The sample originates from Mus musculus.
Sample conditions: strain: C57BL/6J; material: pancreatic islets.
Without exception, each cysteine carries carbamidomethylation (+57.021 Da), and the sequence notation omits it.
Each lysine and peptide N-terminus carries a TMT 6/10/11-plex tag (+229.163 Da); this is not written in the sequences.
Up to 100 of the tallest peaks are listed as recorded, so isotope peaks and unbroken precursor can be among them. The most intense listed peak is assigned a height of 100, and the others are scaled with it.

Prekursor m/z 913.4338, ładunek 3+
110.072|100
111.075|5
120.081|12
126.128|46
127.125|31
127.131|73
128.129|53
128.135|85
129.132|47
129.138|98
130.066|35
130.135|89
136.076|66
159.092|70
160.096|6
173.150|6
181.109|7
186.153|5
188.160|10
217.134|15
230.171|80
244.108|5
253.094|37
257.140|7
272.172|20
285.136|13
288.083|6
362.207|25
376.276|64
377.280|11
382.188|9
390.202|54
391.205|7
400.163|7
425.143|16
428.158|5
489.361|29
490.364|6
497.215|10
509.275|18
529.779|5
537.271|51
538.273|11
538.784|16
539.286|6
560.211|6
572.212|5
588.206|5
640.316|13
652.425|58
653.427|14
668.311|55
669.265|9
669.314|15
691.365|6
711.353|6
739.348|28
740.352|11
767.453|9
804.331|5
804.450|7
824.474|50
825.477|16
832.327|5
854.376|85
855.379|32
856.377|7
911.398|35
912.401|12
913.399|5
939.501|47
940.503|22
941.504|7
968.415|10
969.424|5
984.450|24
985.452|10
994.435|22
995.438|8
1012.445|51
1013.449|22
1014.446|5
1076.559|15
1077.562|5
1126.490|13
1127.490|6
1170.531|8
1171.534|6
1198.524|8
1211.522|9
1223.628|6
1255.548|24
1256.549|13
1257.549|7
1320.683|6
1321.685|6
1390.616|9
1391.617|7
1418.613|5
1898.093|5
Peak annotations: 376.276 -> y1 +K | 489.361 -> y2 +L | 652.425 -> y3 +Y | 767.453 -> y4 +D | 824.474 -> y5 +G | 939.501 -> y6 +D | 1076.559 -> y7 +H | 538.784 -> y7++ | 1223.628 -> y8 +F | 1320.683 -> y9 +P | 390.202 -> b1 +C | 537.271 -> b2 +F | 668.311 -> b3 +M | 739.348 -> b4 +A | 854.376 -> b5 +N(deam) | 911.398 -> b6 +G | 1012.445 -> b7 +T | 1198.524 -> b8 +W | 1255.548 -> b9 +G | 1418.613 -> b10 +Y | 529.779 -> y7-H2O++ | 994.435 -> b7-H2O | 362.207 -> a1 | 509.275 -> a2 | 640.316 -> a3 | 711.353 -> a4 | 984.450 -> a7 | 1170.531 -> a8 | 1390.616 -> a10 | 244.108 -> int(WG) | 253.094 -> int(HD) | 257.140 -> int(FH-CO) | 285.136 -> int(FH) | 288.083 -> int(DGD) | 382.188 -> int(PFH) | 400.163 -> int(FHD) | 425.143 -> int(HDGD) | 497.215 -> int(PFHD) | 669.265 -> int(PFHDGD) | 110.072 -> imm. H | 120.081 -> imm. F | 136.076 -> imm. Y | 159.092 -> imm. W | 230.171 -> whole tag | 126.128 -> reporter ion | 127.125 -> reporter ion | 127.131 -> reporter ion | 128.129 -> reporter ion | 128.135 -> reporter ion | 129.132 -> reporter ion | 129.138 -> reporter ion | 130.135 -> reporter ion | 111.075 -> imm. H isotope | 160.096 -> imm. W isotope | 377.280 -> y1 isotope | 391.205 -> b1 isotope | 490.364 -> y2 isotope | 538.273 -> b2 isotope | 539.286 -> y7++ isotope | 653.427 -> y3 isotope | 669.314 -> b3 isotope | 740.352 -> b4 isotope | 825.477 -> y5 isotope | 855.379 -> b5 isotope | 856.377 -> b5 2nd isotope | 912.401 -> b6 isotope | 913.399 -> b6 2nd isotope | 940.503 -> y6 isotope | 941.504 -> y6 2nd isotope | 985.452 -> a7 isotope | 995.438 -> b7-H2O isotope | 1013.449 -> b7 isotope | 1014.446 -> b7 2nd isotope | 1077.562 -> y7 isotope | 1171.534 -> a8 isotope | 1256.549 -> b9 isotope | 1257.549 -> b9 2nd isotope | 1321.685 -> y9 isotope | 1391.617 -> a10 isotope
Putative peptide: CFMAN(deam)GTWGYPFHDGDYLK
Estimated probability: 99%
Mods: deamidation on N5
Formula: C121[13C]8H178N26[15N]2O34S2
Error: +3.1 ppm
Share of listed intensity explained: 92%
Protein match: Transmembrane 4 L6 family member 4 (Tm4sf4, Q91XD3)
Location: 120-138